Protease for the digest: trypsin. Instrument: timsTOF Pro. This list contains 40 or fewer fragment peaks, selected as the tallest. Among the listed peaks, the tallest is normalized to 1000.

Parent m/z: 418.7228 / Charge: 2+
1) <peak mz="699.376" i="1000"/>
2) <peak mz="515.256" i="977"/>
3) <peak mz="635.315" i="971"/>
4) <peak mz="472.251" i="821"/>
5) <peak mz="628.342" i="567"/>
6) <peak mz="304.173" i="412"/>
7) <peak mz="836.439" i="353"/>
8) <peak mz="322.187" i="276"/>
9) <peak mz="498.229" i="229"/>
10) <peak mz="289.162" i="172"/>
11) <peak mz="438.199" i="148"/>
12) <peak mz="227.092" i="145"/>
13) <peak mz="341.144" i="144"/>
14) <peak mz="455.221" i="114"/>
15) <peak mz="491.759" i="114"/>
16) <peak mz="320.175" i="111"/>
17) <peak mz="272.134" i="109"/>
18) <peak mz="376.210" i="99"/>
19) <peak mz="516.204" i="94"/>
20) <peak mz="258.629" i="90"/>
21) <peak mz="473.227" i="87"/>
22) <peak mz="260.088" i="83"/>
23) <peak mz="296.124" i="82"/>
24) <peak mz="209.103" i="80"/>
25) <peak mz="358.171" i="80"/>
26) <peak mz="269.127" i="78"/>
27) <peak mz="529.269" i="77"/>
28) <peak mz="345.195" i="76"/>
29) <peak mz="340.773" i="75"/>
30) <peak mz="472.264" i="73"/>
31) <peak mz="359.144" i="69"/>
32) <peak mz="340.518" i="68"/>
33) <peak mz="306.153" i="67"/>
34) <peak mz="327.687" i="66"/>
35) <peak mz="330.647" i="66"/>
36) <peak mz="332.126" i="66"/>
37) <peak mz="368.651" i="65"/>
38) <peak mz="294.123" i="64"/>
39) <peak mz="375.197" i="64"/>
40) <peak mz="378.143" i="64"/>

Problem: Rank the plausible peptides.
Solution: HAIPENR, 99%

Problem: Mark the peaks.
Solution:
- b2, 209.103
- y2-NH3, 272.134
- y2, 289.162
- b3-H2O, 304.173
- b3, 322.187
- internal PEN, 341.144
- y4-NH3, 498.229
- y4, 515.256
- y5, 628.342
- y6, 699.376
- p, 836.439

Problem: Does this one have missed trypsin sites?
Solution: Missed cleavages: none.